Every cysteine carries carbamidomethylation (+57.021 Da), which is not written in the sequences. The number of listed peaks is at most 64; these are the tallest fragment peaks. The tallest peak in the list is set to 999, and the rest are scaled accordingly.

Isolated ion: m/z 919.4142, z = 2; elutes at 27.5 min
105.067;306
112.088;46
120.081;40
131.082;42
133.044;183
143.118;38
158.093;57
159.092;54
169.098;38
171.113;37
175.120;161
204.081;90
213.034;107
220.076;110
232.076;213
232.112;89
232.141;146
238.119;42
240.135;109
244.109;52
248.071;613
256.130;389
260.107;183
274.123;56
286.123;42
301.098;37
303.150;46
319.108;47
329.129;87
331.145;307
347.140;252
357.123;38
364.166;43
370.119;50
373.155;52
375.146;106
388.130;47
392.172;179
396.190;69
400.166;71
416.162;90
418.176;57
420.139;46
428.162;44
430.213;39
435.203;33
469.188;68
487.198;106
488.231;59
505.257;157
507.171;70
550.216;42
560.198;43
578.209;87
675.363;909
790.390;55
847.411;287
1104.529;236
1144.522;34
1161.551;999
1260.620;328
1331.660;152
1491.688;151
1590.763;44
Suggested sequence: SCVCAVGWAGN[Deamidated]GILCGR
Certainty: secure, 99%
PTMs: deamidation on N11 | Taxon: Homo sapiens
Fragment matches: 112.088 [immonium R-NH3], 133.044 [immonium C(cam)], 143.118 [int AV-CO], 158.093 [y1-NH3], 159.092 [immonium W], 171.113 [int AV], 175.120 [y1], 204.081 [int CA-CO], 220.076 [a2], 232.076 [int CA], 232.112 [int CV-CO], 232.141 [y2], 244.109 [int GW], 248.071 [b2], 260.107 [int CV], 274.123 [int LC], 329.129 [b3-H2O], 331.145 [int VCA], 347.140 [b3], 375.146 [y3-NH3], 392.172 [y3], 420.139 [int CVC], 430.213 [int VCAV], 488.231 [y4-NH3], 505.257 [y4], 507.171 [b4], 550.216 [a5], 560.198 [b5-H2O], 578.209 [b5], 675.363 [y6], 790.390 [y7], 847.411 [y8], 1104.529 [y10], 1144.522 [y11-NH3], 1161.551 [y11], 1260.620 [y12], 1331.660 [y13], 1491.688 [y14], 1590.763 [y15]

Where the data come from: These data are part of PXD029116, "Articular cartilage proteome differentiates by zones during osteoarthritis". The specimen is from Homo sapiens. Sample conditions: material: articular cartilage; extract: superficial zone. The peptides result from digestion with trypsin. Spectra were acquired on Q Exactive.